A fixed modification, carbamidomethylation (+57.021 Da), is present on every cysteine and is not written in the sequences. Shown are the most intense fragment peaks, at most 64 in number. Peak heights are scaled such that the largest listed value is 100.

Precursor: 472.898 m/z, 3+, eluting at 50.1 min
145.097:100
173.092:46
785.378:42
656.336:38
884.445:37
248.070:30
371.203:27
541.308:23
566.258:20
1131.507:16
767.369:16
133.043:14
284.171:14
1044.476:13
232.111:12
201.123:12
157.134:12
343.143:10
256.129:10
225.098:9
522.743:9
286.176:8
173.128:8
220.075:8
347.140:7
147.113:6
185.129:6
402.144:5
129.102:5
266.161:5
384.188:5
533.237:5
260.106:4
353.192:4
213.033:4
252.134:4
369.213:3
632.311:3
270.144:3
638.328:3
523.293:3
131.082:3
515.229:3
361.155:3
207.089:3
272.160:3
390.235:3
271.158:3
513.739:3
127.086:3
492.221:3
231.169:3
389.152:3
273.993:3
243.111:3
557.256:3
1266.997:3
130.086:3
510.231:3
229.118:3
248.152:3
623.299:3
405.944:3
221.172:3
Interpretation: TAISCVEDGISHK, firm
Modifications: only the fixed ones
Calculated mass: 1415.6715 Da
Bonds covered: 10 of 12
Species: Trichoplusia ni
Measured neutral mass: 1415.672 Da
Peaks accounted for:
129.102,y1-H2O
130.086,y1-NH3
133.043,imm(C(cam))
145.097,a2
147.113,y1
157.134,AI-CO internal
173.092,b2
173.128,IS-CO internal
185.129,AI internal
201.123,IS internal
207.089,SH-H2O internal
220.075,SC-CO internal
225.098,SH internal
229.118,VE internal
232.111,CV-CO internal
248.070,SC internal
260.106,CV internal
266.161,y2-H2O
271.158,y5++
272.160,AIS internal
284.171,y2
286.176,b3
343.143,ISC-H2O internal
347.140,SCV internal
353.192,y3-H2O
361.155,ISC internal
371.203,y3
384.188,y7-H2O++
513.739,y9-H2O++
515.229,b5-H2O
522.743,y9++
523.293,y5-H2O
533.237,b5
541.308,y5
557.256,y10-H2O++
566.258,y10++
632.311,b6
638.328,y6-H2O
656.336,y6
767.369,y7-H2O
785.378,y7
884.445,y8
1044.476,y9
1131.507,y10

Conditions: The sample material stems from Trichoplusia ni. Sample details: strain: High Five cells; material: purified recombinant human UBR4/KCMF1/CALM1 complex with copurified insect proteins; extract: HisTrap affinity and size-exclusion purification. Proteolytic enzyme: trypsin. Acquisition details: instrument Orbitrap Exploris 480, fragmentation HCD.